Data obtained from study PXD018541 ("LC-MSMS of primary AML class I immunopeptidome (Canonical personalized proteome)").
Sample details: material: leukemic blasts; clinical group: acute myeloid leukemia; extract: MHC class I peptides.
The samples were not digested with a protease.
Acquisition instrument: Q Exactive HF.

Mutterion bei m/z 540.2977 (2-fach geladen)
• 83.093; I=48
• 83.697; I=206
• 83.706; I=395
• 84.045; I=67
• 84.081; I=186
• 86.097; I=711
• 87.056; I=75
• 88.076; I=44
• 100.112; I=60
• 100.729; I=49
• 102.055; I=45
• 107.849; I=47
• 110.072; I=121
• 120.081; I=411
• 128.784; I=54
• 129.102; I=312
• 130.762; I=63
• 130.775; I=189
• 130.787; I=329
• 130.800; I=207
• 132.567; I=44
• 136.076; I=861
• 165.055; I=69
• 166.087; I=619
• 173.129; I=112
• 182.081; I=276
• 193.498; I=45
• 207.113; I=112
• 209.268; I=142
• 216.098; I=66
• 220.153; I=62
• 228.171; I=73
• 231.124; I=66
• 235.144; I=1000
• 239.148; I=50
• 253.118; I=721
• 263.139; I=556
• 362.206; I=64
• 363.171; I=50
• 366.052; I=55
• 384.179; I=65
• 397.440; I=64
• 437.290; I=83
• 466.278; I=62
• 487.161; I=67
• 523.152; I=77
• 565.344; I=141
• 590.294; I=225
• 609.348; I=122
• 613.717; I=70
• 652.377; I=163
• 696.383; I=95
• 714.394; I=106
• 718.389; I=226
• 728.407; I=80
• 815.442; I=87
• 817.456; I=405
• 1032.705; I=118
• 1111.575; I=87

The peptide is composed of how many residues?
It has 9 residues.

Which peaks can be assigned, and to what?
84.081: K-17 immonium
86.097: L/I immonium
110.072: H immonium
120.081: F immonium
136.076: Y immonium
166.087: y(1)
228.171: VK internal
235.144: a(2)
253.118: y(2)
263.139: b(2)
362.206: b(3)
466.278: KHSI internal
590.294: y(5)
609.348: b(5)-18
696.383: b(6)-18
714.394: b(6)
718.389: y(6)
817.456: y(7)

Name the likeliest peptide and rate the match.
VYVKHSISF, probability 0.99

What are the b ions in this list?
b2, b3 and b6.

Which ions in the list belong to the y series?
y1, y2, y5, y6 and y7.